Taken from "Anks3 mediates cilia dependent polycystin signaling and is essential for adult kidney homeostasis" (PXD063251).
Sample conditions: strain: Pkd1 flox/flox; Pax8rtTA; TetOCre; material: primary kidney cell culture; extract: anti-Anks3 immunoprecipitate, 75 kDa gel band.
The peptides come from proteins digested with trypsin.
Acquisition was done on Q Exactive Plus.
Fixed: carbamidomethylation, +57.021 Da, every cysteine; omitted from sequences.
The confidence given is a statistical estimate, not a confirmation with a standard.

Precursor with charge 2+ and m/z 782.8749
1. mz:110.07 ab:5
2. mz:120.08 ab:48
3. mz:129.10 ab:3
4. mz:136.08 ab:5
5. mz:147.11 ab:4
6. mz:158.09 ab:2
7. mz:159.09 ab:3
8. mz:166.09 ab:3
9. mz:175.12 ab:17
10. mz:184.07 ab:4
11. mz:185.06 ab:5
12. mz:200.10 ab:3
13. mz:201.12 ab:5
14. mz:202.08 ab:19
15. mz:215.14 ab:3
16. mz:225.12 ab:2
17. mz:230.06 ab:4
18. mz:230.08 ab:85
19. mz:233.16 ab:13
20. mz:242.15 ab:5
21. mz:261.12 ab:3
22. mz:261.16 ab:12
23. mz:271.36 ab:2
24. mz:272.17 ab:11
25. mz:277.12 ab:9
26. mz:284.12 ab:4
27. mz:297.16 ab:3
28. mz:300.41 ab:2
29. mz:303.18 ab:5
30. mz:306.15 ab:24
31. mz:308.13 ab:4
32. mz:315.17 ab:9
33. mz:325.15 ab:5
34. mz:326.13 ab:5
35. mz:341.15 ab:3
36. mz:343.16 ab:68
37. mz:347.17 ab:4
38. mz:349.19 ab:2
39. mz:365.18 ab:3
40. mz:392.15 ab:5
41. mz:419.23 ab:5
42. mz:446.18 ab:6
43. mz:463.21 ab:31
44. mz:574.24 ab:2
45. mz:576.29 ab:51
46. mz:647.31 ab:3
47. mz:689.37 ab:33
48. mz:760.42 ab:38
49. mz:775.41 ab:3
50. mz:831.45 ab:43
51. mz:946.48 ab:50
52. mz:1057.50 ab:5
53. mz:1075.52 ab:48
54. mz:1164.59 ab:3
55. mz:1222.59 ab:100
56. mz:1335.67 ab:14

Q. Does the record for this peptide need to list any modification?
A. No, there is none to report.

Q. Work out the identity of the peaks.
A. immonium F (120.08) | y1-NH3 (158.09) | y1 (175.12) | a2 (202.08) | b2 (230.08) | IF-CO internal (233.16) | IF internal (261.16) | FE internal (277.12) | y2 (303.18) | a3 (315.17) | b3-H2O (325.15) | b3-NH3 (326.13) | b3 (343.16) | FED internal (392.15) | y3-NH3 (446.18) | y3 (463.21) | y4 (576.29) | y5 (689.37) | y6 (760.42) | y7 (831.45) | y8 (946.48) | y9-H2O (1057.50) | y9 (1075.52) | y10 (1222.59) | y11 (1335.67)

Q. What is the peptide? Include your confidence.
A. NDIFEDAAILCQR
Chance of being right: 99%

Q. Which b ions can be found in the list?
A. b2 and b3.

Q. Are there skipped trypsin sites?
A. Zero missed sites.

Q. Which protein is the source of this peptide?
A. Exocyst complex component 5 (Exoc5, Q3TPX4), residues 244 to 256.